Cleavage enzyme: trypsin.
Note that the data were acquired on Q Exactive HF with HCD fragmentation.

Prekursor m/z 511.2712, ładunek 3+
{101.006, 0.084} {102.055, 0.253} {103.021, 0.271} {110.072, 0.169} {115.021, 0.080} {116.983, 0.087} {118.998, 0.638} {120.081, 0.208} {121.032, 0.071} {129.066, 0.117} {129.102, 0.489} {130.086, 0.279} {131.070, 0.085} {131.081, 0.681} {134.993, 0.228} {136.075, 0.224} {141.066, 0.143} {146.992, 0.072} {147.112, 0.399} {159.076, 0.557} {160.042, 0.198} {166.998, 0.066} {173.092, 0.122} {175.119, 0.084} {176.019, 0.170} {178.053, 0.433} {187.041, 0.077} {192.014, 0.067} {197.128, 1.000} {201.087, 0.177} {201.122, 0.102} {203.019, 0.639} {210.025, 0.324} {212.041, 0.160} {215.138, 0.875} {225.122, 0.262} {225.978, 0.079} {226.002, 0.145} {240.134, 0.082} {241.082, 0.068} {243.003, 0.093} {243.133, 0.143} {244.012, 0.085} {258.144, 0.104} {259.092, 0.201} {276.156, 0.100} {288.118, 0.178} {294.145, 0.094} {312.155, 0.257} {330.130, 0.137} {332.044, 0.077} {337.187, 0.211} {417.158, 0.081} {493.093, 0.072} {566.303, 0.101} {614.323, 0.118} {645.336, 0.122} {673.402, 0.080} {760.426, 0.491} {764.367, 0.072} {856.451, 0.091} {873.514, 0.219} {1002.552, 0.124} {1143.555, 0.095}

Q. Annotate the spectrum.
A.
- y1, 147.11
- y2, 276.16
- y5, 673.40
- y6, 760.43
- y7, 873.51
- y8, 1002.55
- y9 2+, 566.30
- y11 2+, 645.34
- b2, 243.13
- b10, 1143.56
- y1-H2O, 129.10
- y1-NH3, 130.09
- y2-H2O, 258.14
- b2-H2O, 225.12
- b3-H2O, 312.16
- a1, 102.06
- a2, 215.14
- int. SAE, 288.12
- int. AEE, 330.13
- int. SAEE, 417.16

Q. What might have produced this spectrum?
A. ELSAEELSQRLEK
Probability: 99%
Also possible: nothing close

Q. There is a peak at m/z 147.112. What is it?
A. Peak m/z 147.112 -> y1: the last residue (K), charge 1+.

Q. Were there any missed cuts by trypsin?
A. Missed cleavage count: 1; located after R10.

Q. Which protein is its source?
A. Eukaryotic translation initiation factor 4 gamma 3 (Eif4g3, Q80XI3), residues 1414 to 1426.

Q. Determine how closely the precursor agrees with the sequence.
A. Taking 511.2703 as the calculated m/z, the error equals +1.8 ppm.